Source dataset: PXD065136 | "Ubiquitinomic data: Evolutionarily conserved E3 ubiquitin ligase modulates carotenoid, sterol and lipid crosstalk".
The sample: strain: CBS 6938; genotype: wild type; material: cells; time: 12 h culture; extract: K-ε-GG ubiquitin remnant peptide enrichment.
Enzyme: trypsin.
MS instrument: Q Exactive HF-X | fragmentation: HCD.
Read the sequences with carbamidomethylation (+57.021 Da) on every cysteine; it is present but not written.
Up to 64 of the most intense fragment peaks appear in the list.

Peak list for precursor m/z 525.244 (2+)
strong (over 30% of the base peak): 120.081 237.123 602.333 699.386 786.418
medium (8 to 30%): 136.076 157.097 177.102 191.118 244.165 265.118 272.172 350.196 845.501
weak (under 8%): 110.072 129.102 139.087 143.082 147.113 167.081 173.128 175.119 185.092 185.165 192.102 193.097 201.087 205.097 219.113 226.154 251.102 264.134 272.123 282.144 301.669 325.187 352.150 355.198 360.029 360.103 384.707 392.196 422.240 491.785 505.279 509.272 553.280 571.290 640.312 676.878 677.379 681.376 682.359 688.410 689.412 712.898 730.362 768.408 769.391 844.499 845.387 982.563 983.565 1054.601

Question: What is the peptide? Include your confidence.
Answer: GFDEDLEPK
Conf.: 99%
Other contenders: none

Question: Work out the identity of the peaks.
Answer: 147.11 -> y1; 244.17 -> y2; 730.36 -> y6; 845.39 -> y7; 205.10 -> b2; 129.10 -> y1-H2O; 226.15 -> y2-H2O; 355.20 -> y3-H2O; 177.10 -> a2; 120.08 -> imm F
Likely also present: TYSPPLNMK (2+, m/z 525.77): 265.12 -> b2; 352.15 -> b3; 392.20 -> y3; 505.28 -> y4; 602.33 -> y5; 699.39 -> y6; 786.42 -> y7